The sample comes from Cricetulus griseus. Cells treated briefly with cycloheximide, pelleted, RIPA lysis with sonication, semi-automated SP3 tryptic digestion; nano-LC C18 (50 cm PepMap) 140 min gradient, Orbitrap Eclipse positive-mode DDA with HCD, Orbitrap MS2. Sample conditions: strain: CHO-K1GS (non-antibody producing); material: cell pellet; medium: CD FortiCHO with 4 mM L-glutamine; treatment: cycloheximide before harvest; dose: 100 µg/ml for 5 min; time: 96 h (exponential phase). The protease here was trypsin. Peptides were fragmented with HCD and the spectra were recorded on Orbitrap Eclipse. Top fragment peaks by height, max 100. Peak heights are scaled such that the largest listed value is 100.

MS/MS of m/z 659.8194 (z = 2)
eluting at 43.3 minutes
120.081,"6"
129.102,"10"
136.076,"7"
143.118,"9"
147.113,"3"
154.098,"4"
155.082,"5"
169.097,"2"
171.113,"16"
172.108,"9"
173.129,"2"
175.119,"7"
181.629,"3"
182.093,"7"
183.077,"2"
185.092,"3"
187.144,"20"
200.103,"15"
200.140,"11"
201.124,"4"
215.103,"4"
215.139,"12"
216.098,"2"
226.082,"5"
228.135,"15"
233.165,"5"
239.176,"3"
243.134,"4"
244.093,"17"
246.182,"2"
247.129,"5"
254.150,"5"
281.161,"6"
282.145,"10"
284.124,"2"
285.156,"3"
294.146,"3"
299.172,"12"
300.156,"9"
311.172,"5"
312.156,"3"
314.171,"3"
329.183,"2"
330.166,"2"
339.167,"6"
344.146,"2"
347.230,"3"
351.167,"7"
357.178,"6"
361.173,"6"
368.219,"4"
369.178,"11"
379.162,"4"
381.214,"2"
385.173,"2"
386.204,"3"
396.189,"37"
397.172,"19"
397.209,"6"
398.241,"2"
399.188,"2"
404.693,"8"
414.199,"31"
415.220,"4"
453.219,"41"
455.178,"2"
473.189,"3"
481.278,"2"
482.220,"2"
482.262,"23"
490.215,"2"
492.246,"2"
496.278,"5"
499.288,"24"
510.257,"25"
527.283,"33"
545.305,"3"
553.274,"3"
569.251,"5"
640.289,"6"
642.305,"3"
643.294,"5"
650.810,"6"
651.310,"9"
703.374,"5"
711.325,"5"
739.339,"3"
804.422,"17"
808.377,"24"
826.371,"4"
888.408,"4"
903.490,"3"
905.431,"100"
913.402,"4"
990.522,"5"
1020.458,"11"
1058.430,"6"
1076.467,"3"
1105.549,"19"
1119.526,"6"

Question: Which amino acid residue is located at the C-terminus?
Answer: R, arginine.

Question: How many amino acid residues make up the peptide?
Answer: 12 amino acid residues.

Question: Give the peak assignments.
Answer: {"175.119": "y1 +R", "482.220": "y3 +FC(+57.02)", "569.251": "y4 +S", "640.289": "y5 +A", "711.325": "y6 +A", "808.377": "y7 +P", "404.693": "y7 2+", "905.431": "y8 +P", "453.219": "y8 2+", "1020.458": "y9 +D", "1119.526": "y10 +V", "200.103": "b2 +QA", "299.172": "b3 +V", "414.199": "b4 +D", "888.408": "y8-NH3", "182.093": "b2-H2O", "183.077": "b2-NH3", "281.161": "b3-H2O", "282.145": "b3-NH3", "396.189": "b4-H2O", "397.172": "b4-NH3", "172.108": "a2", "386.204": "a4", "650.810": "parent-H2O 2+", "143.118": "int. AV-CO", "169.097": "int. PA", "171.113": "int. AV", "215.103": "int. VD", "312.156": "int. VDP", "120.081": "Imm-F", "651.310": "parent-H2O 2+ 13C"}

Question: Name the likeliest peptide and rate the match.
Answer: QAVDPPAASFC(+57.02)R
Probability: 0.90
Next best: none

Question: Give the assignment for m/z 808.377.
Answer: Assignment for m/z 808.377: y7, i.e. the last 7 residues (PAASFCR), charge 1+.

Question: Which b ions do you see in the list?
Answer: b2, b3 and b4.